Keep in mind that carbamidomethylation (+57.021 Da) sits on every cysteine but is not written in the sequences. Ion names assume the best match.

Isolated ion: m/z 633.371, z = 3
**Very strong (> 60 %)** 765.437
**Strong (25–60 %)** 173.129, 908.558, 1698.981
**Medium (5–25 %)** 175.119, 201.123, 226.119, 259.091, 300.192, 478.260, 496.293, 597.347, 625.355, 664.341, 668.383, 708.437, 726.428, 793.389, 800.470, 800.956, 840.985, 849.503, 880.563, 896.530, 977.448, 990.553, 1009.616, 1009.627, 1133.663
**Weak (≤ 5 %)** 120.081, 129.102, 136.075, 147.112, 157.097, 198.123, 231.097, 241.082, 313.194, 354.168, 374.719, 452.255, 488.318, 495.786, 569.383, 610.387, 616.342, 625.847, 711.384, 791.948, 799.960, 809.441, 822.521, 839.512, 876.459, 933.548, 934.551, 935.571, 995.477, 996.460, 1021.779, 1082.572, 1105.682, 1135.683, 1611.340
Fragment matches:
ion	m/z
y1 +R	175.119
y5	597.347
y6 +A	668.383
y7 +P	765.437
y9 +PQ	990.553
y14++	799.960
y15++ +V	849.503
b2 +SI	201.123
b3 +V	300.192
b5 +IR	569.383
b8 +PLE	908.558
b10 +PQ	1133.663
y15-NH3++	840.985
a2	173.129
a8	880.563
int PQ-CO	198.123
int PQ	226.119
Putative peptide: SIVIRPLEPQPATHLAR
Probability correct: 99%
Formula: C85H144N26O23
Theoretical neutral mass: 1897.0898 Da
Matched intensity: 52%
Cleavages seen: 8 of 16
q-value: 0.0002
Measured neutral mass: 1897.091 Da
Order taken from the database: S1-I2, I4-R5, P6-E8, P9-Q10, T13-A16

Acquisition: The study's record names Spodoptera frugiperda and Trichoplusia ni. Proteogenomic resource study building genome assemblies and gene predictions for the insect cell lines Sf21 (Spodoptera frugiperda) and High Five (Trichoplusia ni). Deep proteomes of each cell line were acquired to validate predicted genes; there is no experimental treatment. Sample conditions: strain: High Five; material: cells; extract: tryptic peptides, high pH reversed-phase prefractionated; method: MaxQuant Andromeda peak list, HCD FTMS. The sample was digested using trypsin. Fragment m/z values are singly charged equivalents where a charge could be assigned, and as recorded otherwise.